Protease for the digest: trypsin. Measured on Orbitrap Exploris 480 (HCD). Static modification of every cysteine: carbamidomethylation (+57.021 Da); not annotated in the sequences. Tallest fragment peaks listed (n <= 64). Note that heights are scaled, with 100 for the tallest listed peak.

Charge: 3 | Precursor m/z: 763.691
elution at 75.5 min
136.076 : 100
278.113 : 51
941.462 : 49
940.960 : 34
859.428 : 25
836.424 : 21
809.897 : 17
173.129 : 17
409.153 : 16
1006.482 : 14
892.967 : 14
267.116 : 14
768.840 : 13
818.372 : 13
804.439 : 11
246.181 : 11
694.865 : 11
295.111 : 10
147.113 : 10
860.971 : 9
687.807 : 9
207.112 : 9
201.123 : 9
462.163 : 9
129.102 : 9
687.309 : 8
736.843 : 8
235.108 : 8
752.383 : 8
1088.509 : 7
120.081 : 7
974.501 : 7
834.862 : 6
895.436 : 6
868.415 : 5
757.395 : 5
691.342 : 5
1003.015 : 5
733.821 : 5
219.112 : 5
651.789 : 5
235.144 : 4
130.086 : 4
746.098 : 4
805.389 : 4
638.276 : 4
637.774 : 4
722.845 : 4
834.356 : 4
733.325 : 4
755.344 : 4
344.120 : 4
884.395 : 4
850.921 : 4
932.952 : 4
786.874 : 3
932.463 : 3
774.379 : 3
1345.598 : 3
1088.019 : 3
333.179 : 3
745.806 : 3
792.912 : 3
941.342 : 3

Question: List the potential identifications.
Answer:
1. (carb)-AYMYVDDSEVSRHYNAVVK 85%

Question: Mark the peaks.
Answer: 129.102 is y1-H2O | 130.086 is y1-NH3 | 136.076 is imm. Y | 147.113 is y1 | 173.129 is y3^2+ | 246.181 is y2 | 267.116 is internal YM-CO | 278.113 is b2 | 295.111 is internal YM | 409.153 is b3 | 694.865 is y12^2+ | 752.383 is y13^2+ | 809.897 is y14^2+ | 850.921 is y15-NH3^2+ | 859.428 is y15^2+ | 940.960 is y16^2+ | 941.462 is y16^2+ 13C | 1006.482 is y17^2+ | 1088.019 is y18^2+

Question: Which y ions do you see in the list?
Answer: y1, y2, y3, y12, y13, y14, y15, y16, y17 and y18.

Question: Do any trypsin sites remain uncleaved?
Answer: The peptide has 1, after R12.

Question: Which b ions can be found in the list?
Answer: b2 and b3.

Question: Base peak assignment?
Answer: That's imm. Y at m/z 136.076, in other words the immonium ion of tyrosine.